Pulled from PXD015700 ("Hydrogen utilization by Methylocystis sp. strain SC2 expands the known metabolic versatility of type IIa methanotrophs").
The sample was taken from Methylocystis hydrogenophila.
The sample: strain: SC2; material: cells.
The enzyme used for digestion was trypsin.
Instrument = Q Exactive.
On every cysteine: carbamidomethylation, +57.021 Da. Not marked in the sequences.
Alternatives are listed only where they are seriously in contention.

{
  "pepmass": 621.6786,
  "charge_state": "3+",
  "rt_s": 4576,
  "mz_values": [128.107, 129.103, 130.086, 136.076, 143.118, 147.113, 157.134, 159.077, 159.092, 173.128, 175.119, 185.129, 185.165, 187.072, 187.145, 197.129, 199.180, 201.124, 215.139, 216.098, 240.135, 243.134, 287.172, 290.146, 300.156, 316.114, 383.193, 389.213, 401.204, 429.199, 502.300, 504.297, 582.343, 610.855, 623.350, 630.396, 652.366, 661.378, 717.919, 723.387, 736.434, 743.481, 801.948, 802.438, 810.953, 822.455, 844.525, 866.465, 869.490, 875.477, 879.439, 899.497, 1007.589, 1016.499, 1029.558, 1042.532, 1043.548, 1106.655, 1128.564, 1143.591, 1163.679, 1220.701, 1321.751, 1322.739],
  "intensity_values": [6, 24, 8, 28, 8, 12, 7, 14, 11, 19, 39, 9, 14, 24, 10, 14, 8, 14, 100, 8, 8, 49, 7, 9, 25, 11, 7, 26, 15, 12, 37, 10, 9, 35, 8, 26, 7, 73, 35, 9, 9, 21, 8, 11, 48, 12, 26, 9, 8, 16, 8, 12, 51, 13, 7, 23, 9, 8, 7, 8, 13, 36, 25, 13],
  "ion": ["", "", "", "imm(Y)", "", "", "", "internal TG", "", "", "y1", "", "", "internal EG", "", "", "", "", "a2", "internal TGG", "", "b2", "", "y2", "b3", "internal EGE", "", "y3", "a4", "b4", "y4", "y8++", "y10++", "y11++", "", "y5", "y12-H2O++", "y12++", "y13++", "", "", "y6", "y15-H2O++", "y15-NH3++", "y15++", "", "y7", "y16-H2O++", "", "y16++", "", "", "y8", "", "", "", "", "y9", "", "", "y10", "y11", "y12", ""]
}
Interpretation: LEGELTGGVYTLKLVDR
Confidence: confident
PTMs: none; Formula: C83H139N21O27; Mass error: -0.5 ppm; Bonds covered: 16 of 16; Stretches of unproven order: none